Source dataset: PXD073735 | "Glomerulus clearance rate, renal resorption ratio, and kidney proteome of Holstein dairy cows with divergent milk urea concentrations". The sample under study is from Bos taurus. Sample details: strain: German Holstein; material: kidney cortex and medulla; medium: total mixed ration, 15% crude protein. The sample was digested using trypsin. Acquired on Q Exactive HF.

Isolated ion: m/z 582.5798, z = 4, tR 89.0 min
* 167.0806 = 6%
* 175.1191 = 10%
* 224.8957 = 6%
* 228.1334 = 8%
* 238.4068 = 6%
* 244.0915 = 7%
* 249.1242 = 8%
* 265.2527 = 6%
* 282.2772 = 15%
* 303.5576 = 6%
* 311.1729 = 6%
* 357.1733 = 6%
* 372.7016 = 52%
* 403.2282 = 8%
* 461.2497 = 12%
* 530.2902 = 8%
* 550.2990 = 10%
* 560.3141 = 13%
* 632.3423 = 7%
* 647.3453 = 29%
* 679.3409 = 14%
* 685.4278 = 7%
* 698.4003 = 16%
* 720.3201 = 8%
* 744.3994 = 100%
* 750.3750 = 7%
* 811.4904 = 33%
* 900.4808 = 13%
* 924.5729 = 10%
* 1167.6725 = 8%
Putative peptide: KDLLLDLIADGLFGVPSVNTAR, 90%
Modified residues: none | Formula: C105H175N27O32 | Monoisotopic mass: 2326.2896 Da | Precursor error: +0.2 ppm | Intensity explained: 70% | Protein: Carboxylic ester hydrolase (BREH1, F6RL89) | Protein positions: 414-435 | Observed mass: 2326.290 Da
Interpreted peaks: y7 at 744.3994; y7++ at 372.7016; b7 at 811.4904; y6 at 647.3453; b6 at 698.4003; y9 at 900.4808; y5 at 560.3141; y4 at 461.2497; y1 at 175.1191; b8 at 924.5729; b11 at 1167.6725; internal ADG at 244.0915; internal IADG at 357.1733
Likely also present: TFVQEDIYAEFVER (3+), giving b2 at 249.1242; y3 at 403.2282; y4 at 550.2990; y5 at 679.3409; b6 at 720.3201; y6 at 750.3750